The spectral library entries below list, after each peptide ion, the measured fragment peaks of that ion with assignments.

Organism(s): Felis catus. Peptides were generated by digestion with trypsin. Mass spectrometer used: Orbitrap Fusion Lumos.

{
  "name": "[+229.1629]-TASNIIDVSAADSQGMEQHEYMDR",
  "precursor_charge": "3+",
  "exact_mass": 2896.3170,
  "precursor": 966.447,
  "ms2": [[148.210, 12], [148.218, 16], [148.226, 38], [148.245, 58], [148.253, 37], [148.262, 19], [148.270, 12], [148.286, 11], [175.118, 26, "y(1)"], [178.237, 19], [230.169, 20, "cleaved tag"], [273.118, 15, "y(2)-NH3"], [284.347, 12], [310.849, 11], [345.140, 13, "internal SAAD"], [358.709, 22], [415.252, 13], [416.368, 11], [472.765, 22], [489.284, 17, "b(3)"], [584.247, 31, "y(4)"], [603.329, 93, "b(4)"], [609.222, 12], [618.804, 12], [713.292, 18, "y(5)"], [716.413, 93, "b(5)"], [802.756, 12], [829.498, 23, "b(6)"], [850.347, 20, "y(6)"], [874.656, 11], [944.521, 100, "b(7)"], [978.418, 13, "y(7)"], [1107.452, 22, "y(8)"], [1198.794, 14], [1212.685, 11], [1295.508, 27, "y(10)"], [1467.852, 13], [1510.590, 22, "y(12)"], [1541.761, 13], [1557.444, 12]]
}
Probability: 99%